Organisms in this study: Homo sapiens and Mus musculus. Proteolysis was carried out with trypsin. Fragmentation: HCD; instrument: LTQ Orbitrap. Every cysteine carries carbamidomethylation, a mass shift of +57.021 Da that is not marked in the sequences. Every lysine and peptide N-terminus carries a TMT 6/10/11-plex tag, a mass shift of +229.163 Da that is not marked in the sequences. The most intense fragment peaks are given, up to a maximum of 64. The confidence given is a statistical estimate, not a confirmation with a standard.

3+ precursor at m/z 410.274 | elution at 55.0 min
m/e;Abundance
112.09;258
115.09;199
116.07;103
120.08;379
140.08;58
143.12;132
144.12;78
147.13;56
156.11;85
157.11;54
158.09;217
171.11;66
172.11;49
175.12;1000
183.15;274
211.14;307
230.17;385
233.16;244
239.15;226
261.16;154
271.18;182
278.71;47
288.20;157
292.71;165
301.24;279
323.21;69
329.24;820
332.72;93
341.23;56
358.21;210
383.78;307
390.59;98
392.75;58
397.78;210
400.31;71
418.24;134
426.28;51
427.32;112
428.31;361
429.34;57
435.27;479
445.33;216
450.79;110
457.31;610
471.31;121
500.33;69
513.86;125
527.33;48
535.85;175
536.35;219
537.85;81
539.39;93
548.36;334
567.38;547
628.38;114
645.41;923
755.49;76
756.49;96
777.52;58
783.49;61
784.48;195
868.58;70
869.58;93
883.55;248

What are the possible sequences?
VVRPLFLR [very high, 99%]

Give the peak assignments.
112.09 = imm. R-17, 120.08 = imm. F, 157.11 = y1-18, 158.09 = y1-17, 175.12 = y1, 183.15 = int PL-28, 211.14 = int PL, 230.17 = intact tag, 233.16 = int LF-28, 261.16 = int LF, 271.18 = y2-17, 288.20 = y2, 292.71 = b3(2+), 301.24 = a1, 323.21 = y5(2+), 329.24 = b1, 332.72 = b4-17(2+), 341.23 = b4(2+), 358.21 = int PLF, 392.75 = y6-17(2+), 397.78 = b5(2+), 400.31 = a2, 418.24 = y3-17, 428.31 = b2, 435.27 = y3, 450.79 = y7(2+), 471.31 = b6(2+), 548.36 = y4, 567.38 = b3-17, 628.38 = y5-17, 645.41 = y5, 777.52 = b5-17, 784.48 = y6-17, 883.55 = y7-17

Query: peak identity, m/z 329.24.
The ion b1 gives the peak at m/z 329.24; it corresponds to the first residue (V), charge 1+.

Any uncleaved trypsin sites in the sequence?
Missed sites: 0.